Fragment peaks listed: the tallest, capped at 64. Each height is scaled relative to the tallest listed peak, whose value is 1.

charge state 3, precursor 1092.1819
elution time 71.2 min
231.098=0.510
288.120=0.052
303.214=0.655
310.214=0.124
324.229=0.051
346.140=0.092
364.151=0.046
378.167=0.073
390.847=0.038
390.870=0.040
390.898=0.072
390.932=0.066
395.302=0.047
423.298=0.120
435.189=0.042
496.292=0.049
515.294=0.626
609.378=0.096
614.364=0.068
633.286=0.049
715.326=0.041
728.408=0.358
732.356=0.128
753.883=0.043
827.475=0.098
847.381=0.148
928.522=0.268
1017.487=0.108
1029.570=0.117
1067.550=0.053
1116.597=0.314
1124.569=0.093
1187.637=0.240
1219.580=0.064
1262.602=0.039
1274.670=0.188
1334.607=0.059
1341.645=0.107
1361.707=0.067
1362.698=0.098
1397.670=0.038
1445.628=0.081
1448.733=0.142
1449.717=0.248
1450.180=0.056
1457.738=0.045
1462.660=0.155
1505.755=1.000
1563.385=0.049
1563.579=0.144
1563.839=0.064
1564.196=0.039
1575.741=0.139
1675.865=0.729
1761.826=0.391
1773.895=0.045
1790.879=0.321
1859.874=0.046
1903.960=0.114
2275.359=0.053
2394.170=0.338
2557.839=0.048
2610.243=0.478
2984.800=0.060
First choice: TEFSEASEFDDLLDGLGSSSASTTVNVPDKR
Est. probability: 99%
PTMs: none
Monoisotopic mass: 3273.5161 Da
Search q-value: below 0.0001
Source protein: Uncharacterized protein (FUT82_10830, A0A0B7GVH1)
Residues: 224-254
Precursor neutral mass: 3273.524 Da
Stretches of unproven order: T1-E2, S4-A6, S7-E8, F9-L12, G15-L16, P28-D29, K30-R31
Ion assignments:
m/z 231.098: b2+
m/z 288.120: int(SEA)
m/z 303.214: y2+
m/z 346.140: int(EFS-H2O)
m/z 364.151: int(EFS)
m/z 378.167: b3+
m/z 435.189: int(FSEA)
m/z 515.294: y4+
m/z 614.364: y5+
m/z 728.408: y6+
m/z 827.475: y7+
m/z 928.522: y8+
m/z 1029.570: y9+
m/z 1116.597: y10+
m/z 1187.637: y11+
m/z 1274.670: y12+
m/z 1361.707: y13+
m/z 1448.733: y14+
m/z 1505.755: y15+
m/z 1675.865: y17+
m/z 1790.879: y18+
m/z 1903.960: y19+
m/z 2394.170: y23+
m/z 2610.243: y25+
Apparently also in the isolation window: IPIVWLQDTTGIDVGNDAEK/2 at m/z 1092.57, with b3+ 324.229, b4+ 423.298, b5+ 609.378, y6+ 633.286, y7+ 732.356, y8+ 847.381, y10+ 1017.487, y12+ 1219.580, y13+ 1334.607, y14+ 1462.660, y15+ 1575.741, y16+ 1761.826

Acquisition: Sample conditions: organism: Treponema phagedenis; material: cell pellet. Protein digestion was performed with trypsin. The mass spectrometer used for acquisition was Q Exactive.